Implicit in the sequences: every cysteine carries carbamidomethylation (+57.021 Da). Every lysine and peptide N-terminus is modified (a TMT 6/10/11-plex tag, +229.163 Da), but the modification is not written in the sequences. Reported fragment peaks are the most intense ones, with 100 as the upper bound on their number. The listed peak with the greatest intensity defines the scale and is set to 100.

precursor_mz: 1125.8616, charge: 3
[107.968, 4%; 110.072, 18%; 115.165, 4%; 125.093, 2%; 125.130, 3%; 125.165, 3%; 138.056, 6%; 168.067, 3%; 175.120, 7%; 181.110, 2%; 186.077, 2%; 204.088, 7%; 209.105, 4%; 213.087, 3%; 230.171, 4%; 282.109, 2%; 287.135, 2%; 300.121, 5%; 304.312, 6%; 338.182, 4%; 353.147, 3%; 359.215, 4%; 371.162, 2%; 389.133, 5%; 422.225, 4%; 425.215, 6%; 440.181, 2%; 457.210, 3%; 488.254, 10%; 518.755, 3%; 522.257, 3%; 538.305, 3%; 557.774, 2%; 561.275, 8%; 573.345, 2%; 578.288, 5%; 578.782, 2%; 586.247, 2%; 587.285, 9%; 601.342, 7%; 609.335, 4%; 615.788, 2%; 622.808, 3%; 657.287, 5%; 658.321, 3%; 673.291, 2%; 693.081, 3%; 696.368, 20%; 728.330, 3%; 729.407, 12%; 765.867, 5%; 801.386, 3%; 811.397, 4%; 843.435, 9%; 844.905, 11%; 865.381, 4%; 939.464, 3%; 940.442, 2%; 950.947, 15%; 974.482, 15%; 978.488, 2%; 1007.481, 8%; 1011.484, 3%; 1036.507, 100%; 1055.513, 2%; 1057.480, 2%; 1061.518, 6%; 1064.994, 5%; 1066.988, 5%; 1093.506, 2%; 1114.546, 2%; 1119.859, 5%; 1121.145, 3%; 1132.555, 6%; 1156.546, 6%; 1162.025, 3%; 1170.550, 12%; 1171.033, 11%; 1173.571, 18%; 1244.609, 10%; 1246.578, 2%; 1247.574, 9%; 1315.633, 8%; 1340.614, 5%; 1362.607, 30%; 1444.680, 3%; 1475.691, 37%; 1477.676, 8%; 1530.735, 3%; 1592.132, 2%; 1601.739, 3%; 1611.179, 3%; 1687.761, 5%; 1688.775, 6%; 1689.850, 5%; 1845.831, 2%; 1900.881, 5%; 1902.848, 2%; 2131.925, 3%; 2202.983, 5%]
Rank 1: EELQNMSADDLPDSASQAAHPQDSALSYR, probability 99%
Molecular formula: C137[13C]4H220N39[15N]O54S; Calculated monoisotopic mass: 3374.5524 Da; Share of listed intensity explained: 79%; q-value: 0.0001; Organism: Rattus norvegicus; Neutral mass: 3374.563 Da; Order not shown by the fragments: P12-D13, S16-Q17
Peak annotations:
- y1 +R, 175.120
- y2 +Y, 338.182
- y3 +S, 425.215
- y4 +L, 538.305
- y5 +A, 609.335
- y6 +S, 696.368
- y7 +D, 811.397
- y8 +Q, 939.464
- y9 +P, 1036.507
- y9^2+, 518.755
- y10 +H, 1173.571
- y10^2+, 587.285
- y11 +A, 1244.609
- y11^2+, 622.808
- y12 +A, 1315.633
- y12^2+, 658.321
- y14 +SQ, 1530.735
- y14^2+, 765.867
- y15 +A, 1601.739
- y15^2+, 801.386
- y16 +S, 1688.775
- y16^2+, 844.905
- y18 +PD, 1900.881
- y18^2+, 950.947
- y19^2+ +L, 1007.481
- y20^2+ +D, 1064.994
- y27^2+, 1444.680
- b1 +E, 359.215
- b2 +E, 488.254
- b3 +L, 601.342
- b4 +Q, 729.407
- b5 +N, 843.435
- b6 +M, 974.482
- b7 +S, 1061.518
- b8 +A, 1132.555
- b9 +D, 1247.574
- b10 +D, 1362.607
- b11 +L, 1475.691
- b13 +PD, 1687.761
- b15 +SA, 1845.831
- b18 +SQA, 2131.925
- b19 +A, 2202.983
- b20^2+ +H, 1170.550
- b23^2+ +PQD, 1340.614
- y10-NH3, 1156.546
- y10-H2O^2+, 578.288
- y10-NH3^2+, 578.782
- b8-H2O, 1114.546
- b20-NH3^2+, 1162.025
- a3, 573.345
- parent-H2O^3+, 1119.859
- int. AH-CO, 181.110
- int. AH, 209.105
- int. PD, 213.087
- int. PDS-H2O, 282.109
- int. ASQ, 287.135
- int. PDS, 300.121
- int. SADD, 389.133
- int. PDSASQ, 586.247
- imm H, 110.072
- intact tag, 230.171

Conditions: Organism(s): Rattus norvegicus. Sample details: material: adenohypophysis; multiplexed conditions: negative control and GnRH (gonadorelin) treated. Digest: trypsin. The peptide ions were fragmented by HCD; the mass spectrometer was Q Exactive HF.